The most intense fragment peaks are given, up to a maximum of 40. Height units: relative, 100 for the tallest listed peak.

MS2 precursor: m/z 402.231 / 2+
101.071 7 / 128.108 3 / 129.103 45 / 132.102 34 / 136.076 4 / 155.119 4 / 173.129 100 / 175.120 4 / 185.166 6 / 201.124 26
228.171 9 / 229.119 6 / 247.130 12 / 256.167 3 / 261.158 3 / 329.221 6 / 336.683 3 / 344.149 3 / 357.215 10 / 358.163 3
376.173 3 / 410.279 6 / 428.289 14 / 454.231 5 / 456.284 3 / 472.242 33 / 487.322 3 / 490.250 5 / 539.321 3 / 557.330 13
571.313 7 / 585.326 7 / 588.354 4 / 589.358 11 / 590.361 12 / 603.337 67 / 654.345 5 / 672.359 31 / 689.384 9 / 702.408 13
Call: TVKVEDI 99%
Modified residues: none | Theoretical neutral mass: 802.4436 Da | Intensity explained: 75% | Cleavages seen: 6 of 6 | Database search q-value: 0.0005 | Source protein: Archaeal histone A (HMmA, Q6M085) | Protein's organism: Methanococcus maripaludis | Neutral mass: 802.447 Da | Specificity: one end was not made by the enzyme | Residues whose order the peaks leave open: none
Explained peaks: [(132.102, "y1"), (247.130, "y2"), (376.173, "y3"), (603.337, "y5"), (702.408, "y6"), (201.124, "b2"), (329.221, "b3"), (428.289, "b4"), (557.330, "b5"), (672.359, "b6"), (336.683, "b6²⁺"), (229.119, "y2-H2O"), (358.163, "y3-H2O"), (585.326, "y5-H2O"), (410.279, "b4-H2O"), (539.321, "b5-H2O"), (654.345, "b6-H2O"), (173.129, "a2"), (228.171, "int. VK"), (344.149, "int. VED"), (357.215, "int. KVE"), (456.284, "int. VKVE"), (472.242, "int. KVED")]

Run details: Organisms in this study: Nitratidesulfovibrio vulgaris str. Hildenborough and Methanococcus maripaludis S2. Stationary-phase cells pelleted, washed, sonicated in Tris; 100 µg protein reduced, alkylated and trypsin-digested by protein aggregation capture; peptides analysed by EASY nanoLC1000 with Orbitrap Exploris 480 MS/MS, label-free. Conditions of this sample: material: whole cells; medium: CCMA medium, anaerobic, 37 °C; time: stationary phase. The proteins underwent trypsin digestion. MS/MS on Orbitrap Exploris 480, fragmentation by HCD.